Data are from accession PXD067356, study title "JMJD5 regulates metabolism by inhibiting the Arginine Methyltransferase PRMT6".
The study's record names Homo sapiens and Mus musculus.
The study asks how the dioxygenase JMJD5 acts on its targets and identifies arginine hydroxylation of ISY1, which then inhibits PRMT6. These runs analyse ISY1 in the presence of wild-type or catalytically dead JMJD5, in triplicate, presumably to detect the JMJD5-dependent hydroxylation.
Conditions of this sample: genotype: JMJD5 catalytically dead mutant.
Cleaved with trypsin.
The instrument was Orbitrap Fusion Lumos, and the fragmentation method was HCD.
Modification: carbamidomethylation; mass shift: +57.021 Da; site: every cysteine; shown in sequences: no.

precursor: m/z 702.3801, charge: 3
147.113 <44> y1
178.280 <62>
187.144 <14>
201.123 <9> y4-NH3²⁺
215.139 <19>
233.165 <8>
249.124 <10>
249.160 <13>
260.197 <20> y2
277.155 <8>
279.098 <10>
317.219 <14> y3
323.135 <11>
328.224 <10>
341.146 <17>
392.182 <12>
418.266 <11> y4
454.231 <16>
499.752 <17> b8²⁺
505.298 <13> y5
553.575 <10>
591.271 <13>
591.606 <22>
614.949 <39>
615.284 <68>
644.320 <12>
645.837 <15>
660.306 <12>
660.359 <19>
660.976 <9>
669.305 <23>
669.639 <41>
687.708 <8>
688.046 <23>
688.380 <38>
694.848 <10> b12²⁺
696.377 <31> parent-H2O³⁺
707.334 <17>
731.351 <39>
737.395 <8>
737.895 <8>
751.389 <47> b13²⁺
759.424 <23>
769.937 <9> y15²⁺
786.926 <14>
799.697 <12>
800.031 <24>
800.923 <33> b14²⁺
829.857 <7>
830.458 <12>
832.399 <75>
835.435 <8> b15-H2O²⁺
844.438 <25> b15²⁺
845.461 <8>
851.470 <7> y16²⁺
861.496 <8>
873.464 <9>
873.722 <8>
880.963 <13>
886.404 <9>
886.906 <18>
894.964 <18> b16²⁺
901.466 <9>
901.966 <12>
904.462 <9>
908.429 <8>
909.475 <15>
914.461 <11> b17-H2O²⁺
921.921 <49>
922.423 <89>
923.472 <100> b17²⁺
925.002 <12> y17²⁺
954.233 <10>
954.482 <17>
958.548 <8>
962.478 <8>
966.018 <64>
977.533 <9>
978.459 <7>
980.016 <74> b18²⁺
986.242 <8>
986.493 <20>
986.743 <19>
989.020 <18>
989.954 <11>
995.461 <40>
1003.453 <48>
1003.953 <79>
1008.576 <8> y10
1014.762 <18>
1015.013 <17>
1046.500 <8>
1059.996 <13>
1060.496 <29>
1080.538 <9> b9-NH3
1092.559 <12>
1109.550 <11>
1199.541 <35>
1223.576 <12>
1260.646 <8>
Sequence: (carb)-GRFYAFGRVFSGLVSTGLK
Reliability: unlikely, 30%
Other contenders: something else (likely, 70%)
Measured neutral mass: 2104.118 Da